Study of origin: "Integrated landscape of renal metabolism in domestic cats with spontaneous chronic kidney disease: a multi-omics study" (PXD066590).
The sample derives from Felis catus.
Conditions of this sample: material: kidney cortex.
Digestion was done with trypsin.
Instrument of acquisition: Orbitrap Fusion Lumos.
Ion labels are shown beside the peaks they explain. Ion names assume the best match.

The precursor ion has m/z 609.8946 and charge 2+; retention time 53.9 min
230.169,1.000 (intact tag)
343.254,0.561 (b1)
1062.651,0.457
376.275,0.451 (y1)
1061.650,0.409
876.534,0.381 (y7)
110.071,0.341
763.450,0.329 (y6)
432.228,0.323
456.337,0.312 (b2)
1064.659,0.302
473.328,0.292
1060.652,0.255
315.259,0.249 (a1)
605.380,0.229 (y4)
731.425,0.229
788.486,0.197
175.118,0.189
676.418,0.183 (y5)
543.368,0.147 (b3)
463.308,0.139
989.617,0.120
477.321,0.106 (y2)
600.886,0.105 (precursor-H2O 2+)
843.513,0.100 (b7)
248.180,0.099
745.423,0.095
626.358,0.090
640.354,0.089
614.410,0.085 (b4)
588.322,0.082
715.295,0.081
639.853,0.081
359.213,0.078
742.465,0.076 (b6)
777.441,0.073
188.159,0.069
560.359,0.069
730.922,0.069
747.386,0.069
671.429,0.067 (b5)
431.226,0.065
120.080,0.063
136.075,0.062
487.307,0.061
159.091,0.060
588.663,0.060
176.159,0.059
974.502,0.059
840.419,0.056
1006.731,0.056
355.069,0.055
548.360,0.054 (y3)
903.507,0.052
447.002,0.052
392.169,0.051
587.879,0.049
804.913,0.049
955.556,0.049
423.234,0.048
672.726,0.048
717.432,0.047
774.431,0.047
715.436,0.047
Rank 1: (tmt)-LLSAGATK(tmt) (firm)
Mods: a TMT 6/10/11-plex tag on the N-terminus and a TMT 6/10/11-plex tag on K8
Molecular formula: C49[13C]8H101N11[15N]2O15
Explained intensity: 45%
Backbone bonds with an ion: 7 of 7
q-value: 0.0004
Protein: ribose-phosphate diphosphokinase (PRPS2, A0ABI7VWH9)
Species: Felis catus
Precursor neutral mass: 1217.775 Da
Residues the ladder does not order: none